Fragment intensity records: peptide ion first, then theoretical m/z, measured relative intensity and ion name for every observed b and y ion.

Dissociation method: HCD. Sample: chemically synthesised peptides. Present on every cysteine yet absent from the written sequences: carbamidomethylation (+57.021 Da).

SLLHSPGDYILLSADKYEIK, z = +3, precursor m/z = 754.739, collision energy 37
<pre>
- m/z: 147.1128 | h: 37 | ion: y1
- m/z: 201.1234 | h: 40 | ion: b2
- m/z: 260.1969 | h: 39 | ion: y2
- m/z: 314.2074 | h: 8 | ion: b3
- m/z: 340.7025 | h: 2 | ion: y5++
- m/z: 389.2395 | h: 9 | ion: y3
- m/z: 404.2034 | h: 10 | ion: b8++
- m/z: 433.7346 | h: 2 | ion: y7++
- m/z: 451.2664 | h: 40 | ion: b4
- m/z: 477.2505 | h: 13 | ion: y8++
- m/z: 485.7351 | h: 14 | ion: b9++
- m/z: 533.7926 | h: 8 | ion: y9++
- m/z: 538.2984 | h: 93 | ion: b5
- m/z: 542.2771 | h: 4 | ion: b10++
- m/z: 552.3028 | h: 28 | ion: y4
- m/z: 590.3346 | h: 3 | ion: y10++
- m/z: 680.3978 | h: 32 | ion: y5
- m/z: 692.3726 | h: 6 | ion: b7
- m/z: 795.4247 | h: 17 | ion: y6
- m/z: 807.3995 | h: 100 | ion: b8
- m/z: 862.9589 | h: 3 | ion: y15++
- m/z: 866.4618 | h: 23 | ion: y7
- m/z: 953.4938 | h: 82 | ion: y8
- m/z: 970.4629 | h: 94 | ion: b9
- m/z: 1058.5516 | h: 2 | ion: b19++
- m/z: 1066.5779 | h: 44 | ion: y9
- m/z: 1083.5470 | h: 49 | ion: b10
- m/z: 1179.6620 | h: 26 | ion: y10
- m/z: 1196.6310 | h: 17 | ion: b11
- m/z: 1292.7460 | h: 6 | ion: y11
- m/z: 1455.8093 | h: 3 | ion: y12
</pre>

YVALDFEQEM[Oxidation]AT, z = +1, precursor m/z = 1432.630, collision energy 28
<pre>
- m/z: 191.1026 | h: 3 | ion: y2
- m/z: 263.1390 | h: 20 | ion: b2
- m/z: 334.1761 | h: 37 | ion: b3
- m/z: 338.1380 | h: 18 | ion: y3
- m/z: 447.2602 | h: 9 | ion: b4
- m/z: 467.1806 | h: 16 | ion: y4
- m/z: 562.2871 | h: 40 | ion: b5
- m/z: 595.2392 | h: 54 | ion: y5
- m/z: 709.3555 | h: 35 | ion: b6
- m/z: 724.2818 | h: 25 | ion: y6
- m/z: 838.3981 | h: 61 | ion: b7
- m/z: 871.3502 | h: 23 | ion: y7
- m/z: 966.4567 | h: 62 | ion: b8
- m/z: 986.3771 | h: 11 | ion: y8
- m/z: 1095.4993 | h: 100 | ion: b9
- m/z: 1099.4612 | h: 16 | ion: y9
- m/z: 1170.4983 | h: 23 | ion: y10
- m/z: 1242.5347 | h: 61 | ion: b10
- m/z: 1313.5718 | h: 57 | ion: b11
</pre>

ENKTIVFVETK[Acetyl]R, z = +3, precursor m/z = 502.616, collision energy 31
<pre>
- m/z: 175.1190 | h: 10 | ion: y1
- m/z: 337.6952 | h: 2 | ion: y5++
- m/z: 345.2245 | h: 6 | ion: y2
- m/z: 446.2722 | h: 34 | ion: y3
- m/z: 575.3148 | h: 100 | ion: y4
- m/z: 586.3195 | h: 10 | ion: b5
- m/z: 674.3832 | h: 48 | ion: y5
- m/z: 685.3879 | h: 8 | ion: b6
- m/z: 821.4516 | h: 38 | ion: y6
- m/z: 832.4564 | h: 7 | ion: b7
- m/z: 920.5200 | h: 2 | ion: y7
</pre>

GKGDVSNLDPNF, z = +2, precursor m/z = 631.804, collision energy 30
<pre>
- m/z: 166.0863 | h: 24 | ion: y1
- m/z: 186.1237 | h: 5 | ion: b2
- m/z: 243.1452 | h: 1 | ion: b3
- m/z: 280.1292 | h: 15 | ion: y2
- m/z: 358.1721 | h: 6 | ion: b4
- m/z: 377.1819 | h: 80 | ion: y3
- m/z: 443.7169 | h: 3 | ion: b9++
- m/z: 457.2405 | h: 15 | ion: b5
- m/z: 492.2089 | h: 11 | ion: y4
- m/z: 544.2725 | h: 8 | ion: b6
- m/z: 549.2647 | h: 3 | ion: b11++
- m/z: 658.3155 | h: 9 | ion: b7
- m/z: 771.3995 | h: 16 | ion: b8
- m/z: 886.4265 | h: 100 | ion: b9
- m/z: 983.4792 | h: 3 | ion: b10
- m/z: 1097.5222 | h: 13 | ion: b11
</pre>

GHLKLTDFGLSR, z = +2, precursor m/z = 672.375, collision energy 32
<pre>
- m/z: 175.1190 | h: 18 | ion: y1
- m/z: 195.0876 | h: 100 | ion: b2
- m/z: 262.1510 | h: 2 | ion: y2
- m/z: 308.1717 | h: 54 | ion: b3
- m/z: 432.2565 | h: 5 | ion: y4
- m/z: 436.2667 | h: 7 | ion: b4
- m/z: 518.7929 | h: 4 | ion: y9++
- m/z: 549.3508 | h: 12 | ion: b5
- m/z: 575.3350 | h: 4 | ion: y10++
- m/z: 579.3250 | h: 45 | ion: y5
- m/z: 643.8644 | h: 5 | ion: y11++
- m/z: 650.3984 | h: 2 | ion: b6
- m/z: 694.3519 | h: 10 | ion: y6
- m/z: 765.4254 | h: 5 | ion: b7
- m/z: 795.3995 | h: 39 | ion: y7
- m/z: 908.4836 | h: 60 | ion: y8
- m/z: 1036.5786 | h: 63 | ion: y9
- m/z: 1149.6626 | h: 41 | ion: y10
</pre>

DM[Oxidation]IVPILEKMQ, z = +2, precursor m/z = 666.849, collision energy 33
<pre>
- m/z: 147.0764 | h: 31 | ion: y1
- m/z: 263.0696 | h: 100 | ion: b2
- m/z: 278.1169 | h: 2 | ion: y2
- m/z: 376.1537 | h: 70 | ion: b3
- m/z: 406.2119 | h: 11 | ion: y3
- m/z: 429.7413 | h: 3 | ion: y7++
- m/z: 475.2221 | h: 11 | ion: b4
- m/z: 535.2545 | h: 8 | ion: y4
- m/z: 648.3385 | h: 7 | ion: y5
- m/z: 761.4226 | h: 2 | ion: y6
- m/z: 858.4753 | h: 41 | ion: y7
- m/z: 957.5438 | h: 5 | ion: y8
- m/z: 1070.6278 | h: 2 | ion: y9
- m/z: 1186.6210 | h: 4 | ion: b10
</pre>

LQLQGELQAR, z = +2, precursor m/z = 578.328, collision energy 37
<pre>
- m/z: 175.1190 | h: 13 | ion: y1
- m/z: 242.1499 | h: 89 | ion: b2
- m/z: 246.1561 | h: 8 | ion: y2
- m/z: 355.2340 | h: 7 | ion: b3
- m/z: 374.2146 | h: 8 | ion: y3
- m/z: 487.2987 | h: 22 | ion: y4
- m/z: 616.3413 | h: 6 | ion: y5
- m/z: 673.3628 | h: 73 | ion: y6
- m/z: 801.4213 | h: 54 | ion: y7
- m/z: 914.5054 | h: 100 | ion: y8
- m/z: 1042.5640 | h: 2 | ion: y9
</pre>

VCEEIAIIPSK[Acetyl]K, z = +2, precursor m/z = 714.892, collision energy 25
<pre>
- m/z: 147.1128 | h: 3 | ion: y1
- m/z: 260.1064 | h: 30 | ion: b2
- m/z: 317.2183 | h: 2 | ion: y2
- m/z: 389.1489 | h: 11 | ion: b3
- m/z: 404.2504 | h: 3 | ion: y3
- m/z: 501.3031 | h: 100 | ion: y4
- m/z: 518.1915 | h: 24 | ion: b4
- m/z: 614.3872 | h: 43 | ion: y5
- m/z: 631.2756 | h: 17 | ion: b5
- m/z: 665.3578 | h: 10 | ion: y11++
- m/z: 702.3127 | h: 24 | ion: b6
- m/z: 727.4713 | h: 32 | ion: y6
- m/z: 798.5084 | h: 67 | ion: y7
- m/z: 815.3968 | h: 30 | ion: b7
- m/z: 911.5924 | h: 23 | ion: y8
- m/z: 928.4808 | h: 17 | ion: b8
- m/z: 1040.6350 | h: 16 | ion: y9
- m/z: 1169.6776 | h: 35 | ion: y10
- m/z: 1329.7083 | h: 1 | ion: y11
</pre>

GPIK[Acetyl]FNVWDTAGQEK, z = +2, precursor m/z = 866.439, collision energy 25
<pre>
- m/z: 147.1128 | h: 6 | ion: y1
- m/z: 155.0815 | h: 18 | ion: b2
- m/z: 268.1656 | h: 12 | ion: b3
- m/z: 276.1554 | h: 9 | ion: y2
- m/z: 404.2140 | h: 2 | ion: y3
- m/z: 438.2711 | h: 52 | ion: b4
- m/z: 461.2354 | h: 21 | ion: y4
- m/z: 532.2725 | h: 12 | ion: y5
- m/z: 585.3395 | h: 33 | ion: b5
- m/z: 633.3203 | h: 24 | ion: y6
- m/z: 699.3824 | h: 12 | ion: b6
- m/z: 732.8595 | h: 33 | ion: y12++
- m/z: 748.3472 | h: 34 | ion: y7
- m/z: 789.4016 | h: 6 | ion: y13++
- m/z: 798.4509 | h: 27 | ion: b7
- m/z: 837.9279 | h: 20 | ion: y14++
- m/z: 934.4265 | h: 87 | ion: y8
- m/z: 984.5302 | h: 9 | ion: b8
- m/z: 1033.4949 | h: 31 | ion: y9
- m/z: 1099.5571 | h: 10 | ion: b9
- m/z: 1147.5378 | h: 80 | ion: y10
- m/z: 1200.6047 | h: 2 | ion: b10
- m/z: 1271.6418 | h: 7 | ion: b11
- m/z: 1294.6062 | h: 100 | ion: y11
- m/z: 1456.7219 | h: 2 | ion: b13
- m/z: 1464.7118 | h: 28 | ion: y12
- m/z: 1577.7958 | h: 7 | ion: y13
- m/z: 1585.7645 | h: 2 | ion: b14
</pre>

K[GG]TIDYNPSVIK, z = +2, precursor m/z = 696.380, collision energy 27
<pre>
- m/z: 147.1128 | h: 13 | ion: y1
- m/z: 260.1969 | h: 25 | ion: y2
- m/z: 344.1928 | h: 27 | ion: b2
- m/z: 359.2653 | h: 5 | ion: y3
- m/z: 446.2973 | h: 2 | ion: y4
- m/z: 457.2769 | h: 24 | ion: b3
- m/z: 517.2511 | h: 2 | ion: b8++
- m/z: 543.3501 | h: 34 | ion: y5
- m/z: 572.3038 | h: 13 | ion: b4
- m/z: 657.3930 | h: 18 | ion: y6
- m/z: 735.3672 | h: 10 | ion: b5
- m/z: 820.4564 | h: 25 | ion: y7
- m/z: 849.4101 | h: 15 | ion: b6
- m/z: 935.4833 | h: 60 | ion: y8
- m/z: 1033.4949 | h: 3 | ion: b8
- m/z: 1048.5674 | h: 100 | ion: y9
- m/z: 1132.5634 | h: 20 | ion: b9
- m/z: 1149.6150 | h: 42 | ion: y10
- m/z: 1245.6473 | h: 7 | ion: b10
</pre>